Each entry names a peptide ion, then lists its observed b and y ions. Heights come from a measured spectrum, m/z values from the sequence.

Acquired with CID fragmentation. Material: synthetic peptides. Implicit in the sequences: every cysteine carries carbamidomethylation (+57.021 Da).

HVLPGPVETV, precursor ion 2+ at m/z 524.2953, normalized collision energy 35
219.134   23 [y(2)]
237.135   6 [b(2)]
348.177   17 [y(3)]
350.219   50 [b(3)]
415.232   21 [b(8)++]
465.756   100 [b(9)++]
504.293   4 [b(5)]
544.298   2 [y(5)]
698.372   60 [y(7)]
700.414   44 [b(7)]
829.457   50 [b(8)]
930.504   8 [b(9)]

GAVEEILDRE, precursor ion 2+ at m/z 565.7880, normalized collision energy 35
228.134   4 [b(3)]
304.162   11 [y(2)]
357.177   6 [b(4)]
419.188   50 [y(3)]
452.225   4 [y(7)++]
486.219   12 [b(5)]
492.261   100 [b(9)++]
501.759   12 [y(8)++]
532.273   48 [y(4)]
537.277   4 [y(9)++]
599.304   28 [b(6)]
645.357   22 [y(5)]
712.388   34 [b(7)]
774.399   24 [y(6)]
827.415   9 [b(8)]
903.442   19 [y(7)]
983.516   74 [b(9)]
1002.510   1 [y(8)]

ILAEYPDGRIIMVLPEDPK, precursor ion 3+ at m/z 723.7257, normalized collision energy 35
227.175   5 [b(2)]
244.166   6 [y(2)]
298.213   3 [b(3)]
399.224   2 [y(7)++]
427.255   5 [b(4)]
464.744   2 [y(8)++]
508.264   4 [b(9)++]
521.286   2 [y(9)++]
564.806   6 [b(10)++]
577.828   1 [y(10)++]
585.288   27 [y(5)]
590.318   8 [b(5)]
621.348   9 [b(11)++]
684.389   10 [y(12)++]
686.868   7 [b(12)++]
687.371   6 [b(6)]
698.372   11 [y(6)]
736.403   16 [b(13)++]
741.903   2 [y(13)++]
790.429   51 [y(14)++]
792.945   15 [b(14)++]
797.440   7 [y(7)]
802.398   2 [b(7)]
871.961   28 [y(15)++]
928.481   11 [y(8)]
936.482   17 [y(16)++]
963.506   11 [b(17)++]
972.001   100 [y(17)++]
1012.032   1 [b(18)++]
1015.521   2 [b(9)]
1028.543   7 [y(18)++]
1041.565   4 [y(9)]
1128.605   3 [b(10)]
1241.689   2 [b(11)]
1471.798   2 [b(13)]

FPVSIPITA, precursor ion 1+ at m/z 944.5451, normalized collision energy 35
344.197   8 [b(3)]
401.239   63 [y(4)]
431.229   5 [b(4)]
514.324   7 [y(5)]
544.313   100 [b(5)]
601.356   2 [y(6)]
641.366   7 [b(6)]
754.450   18 [b(7)]
797.477   4 [y(8)]
855.497   10 [b(8)]

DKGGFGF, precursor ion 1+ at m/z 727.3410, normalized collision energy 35
223.108   4 [y(2)]
244.129   7 [b(2)]
301.151   8 [b(3)]
358.172   12 [b(4)]
370.176   9 [y(3)]
427.198   2 [y(4)]
484.219   26 [y(5)]
505.241   100 [b(5)]
562.262   60 [b(6)]
612.314   56 [y(6)]

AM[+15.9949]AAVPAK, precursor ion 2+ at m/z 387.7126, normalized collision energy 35
147.113   2 [y(1)]
218.150   1 [y(2)]
219.080   22 [b(2)]
290.117   14 [b(3)]
315.203   27 [y(3)]
352.194   18 [y(7)++]
361.154   8 [b(4)]
414.271   9 [y(4)]
460.222   14 [b(5)]
485.308   18 [y(5)]
556.345   100 [y(6)]
557.275   24 [b(6)]
628.312   2 [b(7)]

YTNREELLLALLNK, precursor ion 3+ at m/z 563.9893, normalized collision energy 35
244.166   8 [y(4)++]
261.156   25 [y(2)]
265.118   3 [b(2)]
336.226   20 [y(6)++]
374.240   53 [y(3)]
392.768   19 [y(7)++]
397.177   5 [b(6)++]
449.310   4 [y(8)++]
453.719   20 [b(7)++]
487.324   69 [y(4)]
510.261   78 [b(8)++]
535.262   10 [b(4)]
558.361   47 [y(5)]
566.803   2 [b(9)++]
602.322   76 [b(10)++]
658.864   53 [b(11)++]
664.305   4 [b(5)]
671.445   100 [y(6)]
713.425   14 [y(12)++]
715.406   60 [b(12)++]
763.949   5 [y(13)++]
772.428   21 [b(13)++]
784.529   21 [y(7)]
793.348   10 [b(6)]
897.613   2 [y(8)]
906.432   30 [b(7)]
1019.516   30 [b(8)]
1132.600   3 [b(9)]
1203.637   3 [b(10)]